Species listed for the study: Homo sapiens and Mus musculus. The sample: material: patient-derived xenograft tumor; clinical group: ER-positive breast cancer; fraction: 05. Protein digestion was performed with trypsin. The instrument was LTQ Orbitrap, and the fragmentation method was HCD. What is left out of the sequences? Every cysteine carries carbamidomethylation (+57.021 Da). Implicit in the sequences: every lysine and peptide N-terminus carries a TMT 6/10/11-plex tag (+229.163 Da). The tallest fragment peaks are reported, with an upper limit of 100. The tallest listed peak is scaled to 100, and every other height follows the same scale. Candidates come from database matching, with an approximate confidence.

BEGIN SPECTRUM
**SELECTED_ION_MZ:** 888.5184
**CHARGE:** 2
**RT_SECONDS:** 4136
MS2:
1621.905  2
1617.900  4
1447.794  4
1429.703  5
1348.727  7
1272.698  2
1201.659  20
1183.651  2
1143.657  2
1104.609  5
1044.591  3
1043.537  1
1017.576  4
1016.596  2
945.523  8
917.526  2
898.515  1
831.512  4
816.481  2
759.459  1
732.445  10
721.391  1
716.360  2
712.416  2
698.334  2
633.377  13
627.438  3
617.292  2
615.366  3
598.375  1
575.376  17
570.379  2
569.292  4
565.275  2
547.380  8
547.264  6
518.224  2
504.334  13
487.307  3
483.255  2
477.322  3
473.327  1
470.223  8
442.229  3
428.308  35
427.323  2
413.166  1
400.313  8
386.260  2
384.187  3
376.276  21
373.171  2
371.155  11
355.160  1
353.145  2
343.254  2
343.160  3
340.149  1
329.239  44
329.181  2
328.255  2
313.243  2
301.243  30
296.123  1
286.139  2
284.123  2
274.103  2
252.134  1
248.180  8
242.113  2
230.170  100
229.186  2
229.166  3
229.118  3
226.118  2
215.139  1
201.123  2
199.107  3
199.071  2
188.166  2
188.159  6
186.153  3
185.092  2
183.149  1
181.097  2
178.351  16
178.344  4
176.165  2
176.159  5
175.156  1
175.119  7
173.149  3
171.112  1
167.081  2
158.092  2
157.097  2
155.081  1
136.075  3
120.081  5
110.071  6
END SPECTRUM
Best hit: VVFPSGEVVEQK (near certain)
Chemical formula: C76[13C]8H136N16[15N]2O23
Precursor error: -0.7 ppm
Bonds covered: 11 of 11
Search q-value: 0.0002
Measured neutral mass: 1775.022 Da
Assigned peaks: 120.081 immonium F | 157.097 internal PS-CO | 167.081 internal PS-H2O | 185.092 internal PS | 201.123 internal EV-CO | 229.118 internal EV | 230.170 intact tag | 242.113 internal PSG | 274.103 internal SGE | 286.139 internal GEV | 301.243 a1 | 329.239 b1 | 371.155 internal PSGE | 373.171 internal SGEV | 376.276 y1 | 400.313 a2 | 428.308 b2 | 470.223 internal PSGEV | 487.307 y2-NH3 | 504.334 y2 | 547.380 a3 | 569.292 internal PSGEVV | 575.376 b3 | 615.366 y3-H2O | 633.377 y3 | 732.445 y4 | 759.459 b5 | 816.481 b6 | 831.512 y5 | 917.526 a7 | 945.523 b7 | 1016.596 a8 | 1017.576 y7 | 1044.591 b8 | 1104.609 y8 | 1143.657 b9 | 1183.651 y9-H2O | 1201.659 y9 | 1272.698 b10 | 1348.727 y10 | 1447.794 y11